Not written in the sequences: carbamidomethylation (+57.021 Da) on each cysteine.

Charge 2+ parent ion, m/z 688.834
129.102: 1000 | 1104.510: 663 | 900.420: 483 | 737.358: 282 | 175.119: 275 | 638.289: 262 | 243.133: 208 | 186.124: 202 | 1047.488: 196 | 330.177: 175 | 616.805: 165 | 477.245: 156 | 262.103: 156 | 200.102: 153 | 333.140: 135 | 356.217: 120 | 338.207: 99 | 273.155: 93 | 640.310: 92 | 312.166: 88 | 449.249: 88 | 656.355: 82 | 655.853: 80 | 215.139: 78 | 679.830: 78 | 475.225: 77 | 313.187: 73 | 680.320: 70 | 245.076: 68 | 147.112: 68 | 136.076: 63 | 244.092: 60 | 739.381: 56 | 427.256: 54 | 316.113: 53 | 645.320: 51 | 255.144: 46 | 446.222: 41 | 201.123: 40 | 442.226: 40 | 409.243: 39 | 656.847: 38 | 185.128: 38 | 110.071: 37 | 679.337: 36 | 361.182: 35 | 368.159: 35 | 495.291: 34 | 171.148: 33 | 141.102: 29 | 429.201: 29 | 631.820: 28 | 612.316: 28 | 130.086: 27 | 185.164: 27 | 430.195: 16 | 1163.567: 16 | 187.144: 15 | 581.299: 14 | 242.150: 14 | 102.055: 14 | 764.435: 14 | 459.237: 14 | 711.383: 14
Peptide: SGKGFYVYNADR
Match probability: 0.99
Not ruled out: nothing close
Modified residues: none; Theoretical neutral mass: 1375.6521 Da; Intensity explained: 55%; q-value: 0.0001; Observed mass: 1375.653 Da
Matched peaks: 136.076 -> immonium Y; 175.119 -> y1; 186.124 -> int(GK); 255.144 -> b3-H2O; 273.155 -> b3; 312.166 -> b4-H2O; 330.177 -> b4; 361.182 -> y3; 368.159 -> int(GFY); 449.249 -> a5; 459.237 -> b5-H2O; 475.225 -> y4; 477.245 -> b5; 612.316 -> a6; 616.805 -> y10(2+); 638.289 -> y5; 640.310 -> b6; 645.320 -> y11(2+); 679.830 -> precursor-H2O(2+); 680.320 -> precursor-NH3(2+); 711.383 -> a7; 737.358 -> y6; 739.381 -> b7; 900.420 -> y7; 1047.488 -> y8; 1104.510 -> y9

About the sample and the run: enzyme=trypsin.